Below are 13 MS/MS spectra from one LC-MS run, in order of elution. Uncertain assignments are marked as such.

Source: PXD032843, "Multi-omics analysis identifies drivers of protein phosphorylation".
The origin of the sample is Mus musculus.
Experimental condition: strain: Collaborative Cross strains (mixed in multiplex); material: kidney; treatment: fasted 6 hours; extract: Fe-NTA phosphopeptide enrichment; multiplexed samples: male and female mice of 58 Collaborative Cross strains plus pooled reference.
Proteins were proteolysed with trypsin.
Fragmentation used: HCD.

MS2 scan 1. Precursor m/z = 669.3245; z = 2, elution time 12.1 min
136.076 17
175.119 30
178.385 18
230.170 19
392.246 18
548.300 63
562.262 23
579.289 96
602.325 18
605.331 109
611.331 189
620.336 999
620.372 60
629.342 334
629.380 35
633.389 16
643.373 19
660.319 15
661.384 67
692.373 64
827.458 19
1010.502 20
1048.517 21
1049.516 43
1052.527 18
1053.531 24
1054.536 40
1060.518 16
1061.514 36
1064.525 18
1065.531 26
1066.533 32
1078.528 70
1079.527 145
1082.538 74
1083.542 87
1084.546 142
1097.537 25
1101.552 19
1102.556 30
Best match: (tmtpro)-SSS(ph)LPSYGR
Confidence: 0.60
Close rivals: (tmtpro)-SS(ph)SLPSYGR - 0.30
Ions assigned (best match): 175.12 -> y1; 579.29 -> y5; 692.37 -> y6; 392.25 -> b1; 562.26 -> y5-NH3; 548.30 -> b3-H3PO4; 661.38 -> b4-H3PO4; 1065.53 -> b8-H3PO4; 620.34 -> p-H3PO4 2+; 660.32 -> p-H2O 2+; 136.08 -> imm(Y); 1066.53 -> b8-H3PO4 iso1

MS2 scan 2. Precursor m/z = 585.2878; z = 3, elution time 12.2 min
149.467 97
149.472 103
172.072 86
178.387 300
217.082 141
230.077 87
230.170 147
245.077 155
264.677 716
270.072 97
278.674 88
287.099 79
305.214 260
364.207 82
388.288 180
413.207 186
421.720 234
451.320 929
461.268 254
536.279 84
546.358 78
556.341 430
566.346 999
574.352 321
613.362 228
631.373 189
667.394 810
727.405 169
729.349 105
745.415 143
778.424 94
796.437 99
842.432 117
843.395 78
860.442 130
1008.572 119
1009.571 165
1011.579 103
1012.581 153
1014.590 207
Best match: (tmtpro)-SS(ph)LGNDETDK(tmtpro)
Confidence: 0.60
Close rivals: (tmtpro)-S(ph)SLGNDETDK(tmtpro) - 0.40
Ions assigned (best match): 451.32 -> y1; 566.35 -> y2; 667.39 -> y3; 796.44 -> y4; 729.35 -> b4; 843.40 -> b5; 778.42 -> y4-H2O; 461.27 -> b2-H3PO4; 574.35 -> b3-H3PO4; 631.37 -> b4-H3PO4; 745.42 -> b5-H3PO4; 860.44 -> b6-H3PO4; 172.07 -> int GN; 217.08 -> int TD; 230.08 -> int ND; 245.08 -> int DE; 287.10 -> int GND; 305.21 -> intact tag

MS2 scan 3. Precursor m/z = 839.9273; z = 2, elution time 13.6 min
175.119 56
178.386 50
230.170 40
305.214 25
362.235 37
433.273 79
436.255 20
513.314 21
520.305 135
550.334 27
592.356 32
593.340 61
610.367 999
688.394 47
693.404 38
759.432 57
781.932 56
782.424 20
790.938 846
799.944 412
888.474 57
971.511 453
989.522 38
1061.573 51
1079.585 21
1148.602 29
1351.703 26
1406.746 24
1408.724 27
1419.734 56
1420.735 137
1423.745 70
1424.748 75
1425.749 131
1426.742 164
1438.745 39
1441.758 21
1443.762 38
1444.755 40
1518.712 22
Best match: (tmtpro)-GASPAAET(ph)PPLQR
Confidence: 0.99
Ions assigned: 175.12 -> y1; 513.31 -> y4; 610.37 -> y5; 362.24 -> b1; 433.27 -> b2; 520.31 -> b3; 688.39 -> b5; 759.43 -> b6; 888.47 -> b7; 593.34 -> y5-NH3; 693.40 -> y6-H3PO4; 1061.57 -> y10-H3PO4; 1148.60 -> y11-H3PO4; 971.51 -> b8-H3PO4; 1406.75 -> b12-H3PO4; 790.94 -> p-H3PO4 2+; 436.26 -> int PPLQ; 305.21 -> intact tag

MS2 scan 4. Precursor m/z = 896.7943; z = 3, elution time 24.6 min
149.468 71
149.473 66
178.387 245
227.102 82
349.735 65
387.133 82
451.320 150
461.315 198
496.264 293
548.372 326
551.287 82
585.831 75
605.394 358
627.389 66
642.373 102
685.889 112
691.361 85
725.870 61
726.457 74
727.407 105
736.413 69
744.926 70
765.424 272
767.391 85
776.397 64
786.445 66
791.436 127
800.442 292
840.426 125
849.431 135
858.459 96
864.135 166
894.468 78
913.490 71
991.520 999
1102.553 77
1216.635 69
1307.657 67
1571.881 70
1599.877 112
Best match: (tmtpro)-RPS(ph)VTQGTGLSTQPEC(cam)GPK(tmtpro)
Confidence: 0.50
Close rivals: (tmtpro)-RPSVTQGT(ph)GLSTQPEC(cam)GPK(tmtpro) - 0.30; (tmtpro)-RPSVT(ph)QGTGLSTQPEC(cam)GPK(tmtpro) - 0.15
Ions assigned (best match): 451.32 -> y1; 548.37 -> y2; 605.39 -> y3; 765.42 -> y4; 894.47 -> y5; 991.52 -> y6; 496.26 -> y6 2+; 1307.66 -> y9; 461.32 -> b1; 691.36 -> b10 2+; 849.43 -> b13 2+; 1102.55 -> y7-NH3; 551.29 -> y7-H2O 2+; 627.39 -> b3-H3PO4; 726.46 -> b4-H3PO4; 585.83 -> b9-H3PO4 2+; 642.37 -> b10-H3PO4 2+; 685.89 -> b11-H3PO4 2+; 725.87 -> b11-H2O 2+; 736.41 -> b12-H3PO4 2+; 776.40 -> b12-H2O 2+; 1599.88 -> b13-H3PO4; 800.44 -> b13-H3PO4 2+; 840.43 -> b13-H2O 2+; 913.49 -> b15-H3PO4 2+; 864.14 -> p-H3PO4 3+; 227.10 -> int PE; 387.13 -> int PEC(cam)

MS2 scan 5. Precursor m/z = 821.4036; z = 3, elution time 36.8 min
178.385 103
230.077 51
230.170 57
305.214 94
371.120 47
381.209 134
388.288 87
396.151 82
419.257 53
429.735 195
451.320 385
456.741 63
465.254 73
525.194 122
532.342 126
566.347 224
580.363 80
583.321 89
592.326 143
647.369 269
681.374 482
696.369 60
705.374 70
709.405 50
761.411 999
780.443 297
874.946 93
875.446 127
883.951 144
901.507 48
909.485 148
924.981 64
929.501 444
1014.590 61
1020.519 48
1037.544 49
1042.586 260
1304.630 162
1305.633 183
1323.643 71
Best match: (tmtpro)-GGIDNPAITS(ph)DQEVDDK(tmtpro)
Confidence: 0.65
Close rivals: (tmtpro)-GGIDNPAIT(ph)SDQEVDDK(tmtpro) - 0.35
Ions assigned (best match): 451.32 -> y1; 566.35 -> y2; 681.37 -> y3; 780.44 -> y4; 909.49 -> y5; 1037.54 -> y6; 419.26 -> b2; 532.34 -> b3; 647.37 -> b4; 761.41 -> b5; 929.50 -> b7; 1042.59 -> b8; 1020.52 -> y6-NH3; 901.51 -> a7; 1014.59 -> a8; 230.08 -> int DN; 305.21 -> intact tag

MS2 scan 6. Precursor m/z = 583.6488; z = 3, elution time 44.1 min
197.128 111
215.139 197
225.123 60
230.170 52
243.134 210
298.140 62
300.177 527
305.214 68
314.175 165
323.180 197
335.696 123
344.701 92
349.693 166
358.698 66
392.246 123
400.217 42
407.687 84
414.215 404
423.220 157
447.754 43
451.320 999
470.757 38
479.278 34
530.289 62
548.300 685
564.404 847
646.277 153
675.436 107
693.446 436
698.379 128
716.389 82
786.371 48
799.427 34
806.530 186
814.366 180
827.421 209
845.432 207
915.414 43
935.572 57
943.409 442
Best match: (tmtpro)-SSS(ph)PAELELK(tmtpro)
Confidence: 0.85
Close rivals: (tmtpro)-SS(ph)SPAELELK(tmtpro) - 0.10
Ions assigned (best match): 451.32 -> y1; 564.40 -> y2; 693.45 -> y3; 806.53 -> y4; 935.57 -> y5; 392.25 -> b1; 479.28 -> b2; 646.28 -> b3; 814.37 -> b5; 943.41 -> b6; 675.44 -> y3-H2O; 548.30 -> b3-H3PO4; 716.39 -> b5-H3PO4; 845.43 -> b6-H3PO4; 786.37 -> a5; 915.41 -> a6; 215.14 -> int EL-CO; 225.12 -> int EL-H2O; 243.13 -> int EL; 298.14 -> int PAE; 314.18 -> int AEL; 305.21 -> intact tag

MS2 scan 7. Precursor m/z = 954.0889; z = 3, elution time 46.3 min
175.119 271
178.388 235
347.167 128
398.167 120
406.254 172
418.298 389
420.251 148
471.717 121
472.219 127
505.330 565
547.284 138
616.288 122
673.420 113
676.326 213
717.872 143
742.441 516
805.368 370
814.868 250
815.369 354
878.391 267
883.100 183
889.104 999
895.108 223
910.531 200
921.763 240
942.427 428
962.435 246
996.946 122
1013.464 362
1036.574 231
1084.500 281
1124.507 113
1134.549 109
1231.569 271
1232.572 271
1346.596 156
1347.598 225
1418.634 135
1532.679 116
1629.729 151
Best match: (tmtpro)-ISPAS(ph)PAGS(ph)PNADFAAHEESLGDR
Confidence: 0.99
Ions assigned: 175.12 -> y1; 347.17 -> y3; 547.28 -> y5; 676.33 -> y6; 805.37 -> y7; 942.43 -> y8; 471.72 -> y8 2+; 1013.46 -> y9; 1084.50 -> y10; 1231.57 -> y11; 616.29 -> y11 2+; 1346.60 -> y12; 814.87 -> y15 2+; 418.30 -> b1; 505.33 -> b2; 673.42 -> b4; 742.44 -> b5-H3PO4; 910.53 -> b7-H3PO4; 1134.55 -> b9-H3PO4; 398.17 -> int PNAD; 472.22 -> y8 2+ iso1; 815.37 -> y15 2+ iso1; 1232.57 -> y11 iso1; 1347.60 -> y12 iso1

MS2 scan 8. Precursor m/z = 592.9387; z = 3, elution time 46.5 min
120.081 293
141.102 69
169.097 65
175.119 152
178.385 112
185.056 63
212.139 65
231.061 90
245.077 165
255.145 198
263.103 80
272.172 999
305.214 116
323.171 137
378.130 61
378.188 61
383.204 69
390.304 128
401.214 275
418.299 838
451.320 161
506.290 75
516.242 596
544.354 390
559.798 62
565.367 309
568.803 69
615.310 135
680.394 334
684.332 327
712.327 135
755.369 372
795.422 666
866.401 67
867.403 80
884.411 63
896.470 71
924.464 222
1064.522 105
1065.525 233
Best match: (tmtpro)-LFDDEAS(ph)VDEPR
Confidence: 0.99
Ions assigned: 175.12 -> y1; 272.17 -> y2; 401.21 -> y3; 516.24 -> y4; 615.31 -> y5; 418.30 -> b1; 565.37 -> b2; 680.39 -> b3; 795.42 -> b4; 924.46 -> b5; 255.15 -> y2-NH3; 383.20 -> y3-H2O; 684.33 -> y6-H3PO4; 755.37 -> y7-H3PO4; 378.19 -> y7-H3PO4 2+; 884.41 -> y8-H3PO4; 1064.52 -> b7-H3PO4; 390.30 -> a1; 896.47 -> a5; 231.06 -> int DD; 245.08 -> int DE; 263.10 -> int FD; 378.13 -> int FDD; 120.08 -> imm(F); 305.21 -> intact tag

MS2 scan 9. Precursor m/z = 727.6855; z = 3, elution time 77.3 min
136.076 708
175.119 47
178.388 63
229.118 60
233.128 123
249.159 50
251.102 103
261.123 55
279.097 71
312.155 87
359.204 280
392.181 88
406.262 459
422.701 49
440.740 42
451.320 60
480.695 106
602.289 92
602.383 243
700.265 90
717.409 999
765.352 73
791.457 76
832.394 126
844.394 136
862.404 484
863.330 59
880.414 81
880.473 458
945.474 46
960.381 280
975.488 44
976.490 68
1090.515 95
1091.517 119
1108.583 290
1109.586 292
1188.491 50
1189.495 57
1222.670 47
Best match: (tmtpro)-TPVDYIDLPYSSS(ph)PSR
Confidence: 0.70
Close rivals: (tmtpro)-TPVDYIDLPYSS(ph)SPSR - 0.10; (tmtpro)-TPVDYIDLPYS(ph)SSPSR - 0.10
Ions assigned (best match): 175.12 -> y1; 359.20 -> y3; 700.27 -> y6; 863.33 -> y7; 960.38 -> y8; 480.70 -> y8 2+; 1188.49 -> y10; 406.26 -> b1; 602.38 -> b3; 717.41 -> b4; 880.47 -> b5; 1108.58 -> b7; 602.29 -> y6-H3PO4; 765.35 -> y7-H3PO4; 862.40 -> y8-H3PO4; 975.49 -> y9-H3PO4; 1090.52 -> y10-H3PO4; 229.12 -> int ID; 233.13 -> int PY-CO; 251.10 -> int YS; 261.12 -> int PY; 279.10 -> int DY; 312.16 -> int PVD; 392.18 -> int DYI; 136.08 -> imm(Y); 1091.52 -> y10-H3PO4 iso1; 1109.59 -> b7 iso1; 1189.50 -> y10 iso1

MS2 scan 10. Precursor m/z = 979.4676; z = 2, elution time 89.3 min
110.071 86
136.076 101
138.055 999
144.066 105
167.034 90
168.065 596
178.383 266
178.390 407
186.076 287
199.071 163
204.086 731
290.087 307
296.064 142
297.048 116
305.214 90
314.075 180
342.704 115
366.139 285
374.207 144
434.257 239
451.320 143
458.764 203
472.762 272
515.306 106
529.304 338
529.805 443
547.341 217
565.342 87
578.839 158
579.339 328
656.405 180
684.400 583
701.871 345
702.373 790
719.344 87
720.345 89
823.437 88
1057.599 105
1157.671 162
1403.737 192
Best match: (tmtpro)-EIHPYLVMDLEQS(ph)
Confidence: 0.99
Ions assigned: 314.08 -> y2; 434.26 -> b1; 547.34 -> b2; 684.40 -> b3; 1057.60 -> b6; 529.30 -> b6 2+; 578.84 -> b7 2+; 701.87 -> b9 2+; 296.06 -> y2-H2O; 297.05 -> y2-NH3; 656.41 -> a3; 374.21 -> int PYL; 719.34 -> int PYLVMD; 110.07 -> imm(H); 136.08 -> imm(Y); 305.21 -> intact tag; 529.81 -> b6 2+ iso1

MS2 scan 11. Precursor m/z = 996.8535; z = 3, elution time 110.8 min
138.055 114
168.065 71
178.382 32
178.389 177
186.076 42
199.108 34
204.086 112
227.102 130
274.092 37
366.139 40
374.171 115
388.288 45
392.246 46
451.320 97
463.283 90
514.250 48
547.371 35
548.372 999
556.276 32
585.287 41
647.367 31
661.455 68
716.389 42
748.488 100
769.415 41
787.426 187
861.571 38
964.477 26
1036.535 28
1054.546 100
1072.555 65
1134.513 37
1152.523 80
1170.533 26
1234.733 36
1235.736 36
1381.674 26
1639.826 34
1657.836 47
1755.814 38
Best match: (tmtpro)-SAPSS(ph)APSTPLSTDAPEFLSIPK(tmtpro)
Confidence: 0.80
Close rivals: (tmtpro)-SAPSSAPST(ph)PLSTDAPEFLSIPK(tmtpro) - 0.10; (tmtpro)-SAPSSAPS(ph)TPLSTDAPEFLSIPK(tmtpro) - 0.05
Ions assigned (best match): 451.32 -> y1; 548.37 -> y2; 661.46 -> y3; 748.49 -> y4; 861.57 -> y5; 1234.73 -> y8; 392.25 -> b1; 463.28 -> b2; 647.37 -> b4; 1170.53 -> b9; 716.39 -> b5-H3PO4; 787.43 -> b6-H3PO4; 1072.56 -> b9-H3PO4; 1152.52 -> b9-H2O; 199.11 -> int TP; 227.10 -> int PE; 374.17 -> int PEF; 514.25 -> int PLSTD; 585.29 -> int PLSTDA; 1235.74 -> y8 iso1

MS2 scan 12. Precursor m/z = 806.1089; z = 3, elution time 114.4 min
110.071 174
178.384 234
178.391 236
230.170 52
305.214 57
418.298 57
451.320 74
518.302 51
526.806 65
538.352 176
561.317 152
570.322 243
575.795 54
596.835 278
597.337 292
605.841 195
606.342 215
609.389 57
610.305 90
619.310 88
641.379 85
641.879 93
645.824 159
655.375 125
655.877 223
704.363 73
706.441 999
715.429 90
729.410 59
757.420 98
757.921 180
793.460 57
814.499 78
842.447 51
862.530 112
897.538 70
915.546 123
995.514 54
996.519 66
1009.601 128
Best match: (tmtpro)-ILS(ph)DVTHSAVFGVPASK(tmtpro)
Confidence: 0.95
Ions assigned: 451.32 -> y1; 538.35 -> y2; 609.39 -> y3; 706.44 -> y4; 862.53 -> y6; 1009.60 -> y7; 418.30 -> b1; 575.80 -> b7 2+; 619.31 -> b8 2+; 704.36 -> b10 2+; 793.46 -> y13-H2O 2+; 715.43 -> b4-H3PO4; 814.50 -> b5-H3PO4; 915.55 -> b6-H3PO4; 995.51 -> b6-H2O; 526.81 -> b7-H3PO4 2+; 570.32 -> b8-H3PO4 2+; 610.31 -> b8-H2O 2+; 605.84 -> b9-H3PO4 2+; 645.82 -> b9-H2O 2+; 655.38 -> b10-H3PO4 2+; 757.42 -> b12-H3PO4 2+; 110.07 -> imm(H); 305.21 -> intact tag; 606.34 -> b9-H3PO4 2+ iso1; 757.92 -> b12-H3PO4 2+ iso1; 996.52 -> b6-H2O iso1

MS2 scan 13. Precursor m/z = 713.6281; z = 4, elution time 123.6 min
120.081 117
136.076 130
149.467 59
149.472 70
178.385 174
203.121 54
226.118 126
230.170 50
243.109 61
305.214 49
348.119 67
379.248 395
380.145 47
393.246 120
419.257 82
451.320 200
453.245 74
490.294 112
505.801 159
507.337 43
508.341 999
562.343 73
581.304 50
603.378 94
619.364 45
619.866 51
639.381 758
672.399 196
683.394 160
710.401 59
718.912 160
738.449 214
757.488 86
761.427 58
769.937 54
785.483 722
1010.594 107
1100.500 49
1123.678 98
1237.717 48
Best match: (tmtpro)-NAIS(ph)LPQLNQATYDSLVMGK(tmtpro)
Confidence: 0.99
Ions assigned: 451.32 -> y1; 508.34 -> y2; 639.38 -> y3; 738.45 -> y4; 419.26 -> b1; 490.29 -> b2; 603.38 -> b3; 672.40 -> b4-H3PO4; 785.48 -> b5-H3PO4; 1010.59 -> b7-H3PO4; 1123.68 -> b8-H3PO4; 1237.72 -> b9-H3PO4; 226.12 -> int PQ; 243.11 -> int NQ; 380.15 -> int TYD; 453.25 -> int PQLN; 581.30 -> int PQLNQ; 136.08 -> imm(Y); 305.21 -> intact tag